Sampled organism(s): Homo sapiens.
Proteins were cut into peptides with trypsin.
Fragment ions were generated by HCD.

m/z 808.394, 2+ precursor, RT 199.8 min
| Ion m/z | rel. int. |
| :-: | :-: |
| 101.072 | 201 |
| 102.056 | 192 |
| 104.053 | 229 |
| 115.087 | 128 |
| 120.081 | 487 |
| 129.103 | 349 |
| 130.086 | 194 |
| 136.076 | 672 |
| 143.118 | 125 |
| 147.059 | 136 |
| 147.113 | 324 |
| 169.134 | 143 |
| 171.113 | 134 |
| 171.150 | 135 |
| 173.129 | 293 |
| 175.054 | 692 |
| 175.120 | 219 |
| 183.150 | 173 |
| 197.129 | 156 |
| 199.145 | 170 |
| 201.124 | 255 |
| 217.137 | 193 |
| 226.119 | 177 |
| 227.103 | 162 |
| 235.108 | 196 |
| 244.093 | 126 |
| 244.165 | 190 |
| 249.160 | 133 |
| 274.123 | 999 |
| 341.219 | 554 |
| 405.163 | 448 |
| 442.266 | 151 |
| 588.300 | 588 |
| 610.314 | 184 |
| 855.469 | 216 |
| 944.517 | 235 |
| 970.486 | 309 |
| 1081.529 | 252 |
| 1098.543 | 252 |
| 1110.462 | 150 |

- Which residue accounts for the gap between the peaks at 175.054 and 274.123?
  Observed difference: 99.069. Matching residue: valine (V). Residue mass: 99.068.

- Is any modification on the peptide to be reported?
  Yes, carbamylation on the N-terminus.

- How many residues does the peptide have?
  A total of 15 residues.

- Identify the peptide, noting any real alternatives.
  [Carbamyl]-MVMIQDGPLPTGADK 0.99

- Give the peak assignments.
  274.12 [b2] | 175.05 [b1] | 588.30 [y6] | 405.16 [b3] | 129.10 [y1-H2O] | 147.11 [y1] | 970.49 [y10] | 1081.53 [y11-NH3] | 1098.54 [y11] | 104.05 [M immonium] | 101.07 [Q immonium] | 130.09 [y1-NH3] | 147.06 [a1] | 244.09 [internal QD]

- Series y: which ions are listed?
  y1, y6, y10 and y11.

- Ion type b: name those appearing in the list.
  b1, b2 and b3.

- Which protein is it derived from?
  Far upstream element-binding protein 3 (FUBP3, Q96I24), residues 196 to 210.